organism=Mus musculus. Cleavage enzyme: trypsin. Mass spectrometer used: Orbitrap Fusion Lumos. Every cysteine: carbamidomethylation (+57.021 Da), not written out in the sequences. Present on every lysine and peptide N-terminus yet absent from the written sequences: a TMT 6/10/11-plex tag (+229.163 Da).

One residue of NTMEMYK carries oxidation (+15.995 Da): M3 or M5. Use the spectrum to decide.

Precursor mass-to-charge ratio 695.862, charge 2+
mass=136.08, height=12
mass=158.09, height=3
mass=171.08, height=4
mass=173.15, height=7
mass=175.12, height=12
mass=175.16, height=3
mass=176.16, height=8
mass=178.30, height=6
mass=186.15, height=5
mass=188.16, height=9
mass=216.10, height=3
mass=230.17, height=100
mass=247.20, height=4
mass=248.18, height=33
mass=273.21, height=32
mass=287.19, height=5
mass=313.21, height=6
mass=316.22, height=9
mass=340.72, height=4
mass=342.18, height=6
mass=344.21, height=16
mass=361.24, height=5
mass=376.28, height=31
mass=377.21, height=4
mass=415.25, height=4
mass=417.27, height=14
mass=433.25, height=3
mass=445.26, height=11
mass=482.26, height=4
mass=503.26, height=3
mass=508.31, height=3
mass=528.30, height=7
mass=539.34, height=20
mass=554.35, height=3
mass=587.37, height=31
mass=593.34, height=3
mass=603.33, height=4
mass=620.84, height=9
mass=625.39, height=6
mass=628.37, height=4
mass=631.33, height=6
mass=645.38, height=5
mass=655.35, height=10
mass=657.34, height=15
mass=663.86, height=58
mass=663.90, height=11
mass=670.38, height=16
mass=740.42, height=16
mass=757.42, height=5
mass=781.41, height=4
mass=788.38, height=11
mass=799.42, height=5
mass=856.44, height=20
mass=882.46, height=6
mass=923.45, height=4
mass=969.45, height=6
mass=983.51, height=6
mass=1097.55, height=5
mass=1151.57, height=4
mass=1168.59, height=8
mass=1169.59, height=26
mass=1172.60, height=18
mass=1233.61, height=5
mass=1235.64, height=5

The location is M3: NTM[Oxidation]EMYK. Localization to M3 is in line with y3 at 670.38 and y4 at 799.42; localization to M5 is not.

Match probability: 99%
Peak labels: 230.17 -> tag ion; 663.86 -> precursor-64^2+; 376.28 -> y1; 539.34 -> y2; 670.38 -> y3; 344.21 -> b1; 657.34 -> b4-64; 417.27 -> a2; 136.08 -> immonium Y; 788.38 -> b5-64; 445.26 -> b2; 316.22 -> a1; 528.30 -> b3-64; 882.46 -> y5-64; 983.51 -> y6-64; 799.42 -> y4; 781.41 -> y4-18